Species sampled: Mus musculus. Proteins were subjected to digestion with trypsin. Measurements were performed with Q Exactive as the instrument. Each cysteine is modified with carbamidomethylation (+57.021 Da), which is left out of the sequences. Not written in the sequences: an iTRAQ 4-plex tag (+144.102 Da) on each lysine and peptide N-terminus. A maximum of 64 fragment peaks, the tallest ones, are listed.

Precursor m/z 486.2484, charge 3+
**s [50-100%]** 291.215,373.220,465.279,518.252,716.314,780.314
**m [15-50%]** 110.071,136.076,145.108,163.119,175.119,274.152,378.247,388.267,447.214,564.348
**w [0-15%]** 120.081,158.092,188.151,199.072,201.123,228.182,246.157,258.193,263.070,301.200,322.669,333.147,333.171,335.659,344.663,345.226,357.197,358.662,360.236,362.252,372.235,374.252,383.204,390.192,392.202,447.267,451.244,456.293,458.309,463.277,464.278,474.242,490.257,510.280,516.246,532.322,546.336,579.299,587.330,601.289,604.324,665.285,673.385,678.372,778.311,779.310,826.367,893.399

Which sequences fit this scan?
GMGGAM[Oxidation]DLVSSK (firm)

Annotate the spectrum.
145.108 is whole tag, 263.070 is M[Oxidation]D internal, 291.215 is y1, 333.171 is b2, 360.236 is y2-H2O, 378.247 is y2, 390.192 is b3, 447.214 is b4, 447.267 is y3-H2O, 465.279 is y3, 490.257 is a5, 518.252 is b5, 546.336 is y4-H2O, 564.348 is y4, 601.289 is b6-CH4SO, 665.285 is b6, 716.314 is b7-CH4SO, 780.314 is b7, 893.399 is b8

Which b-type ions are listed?
b2, b3, b4, b5, b6, b7 and b8.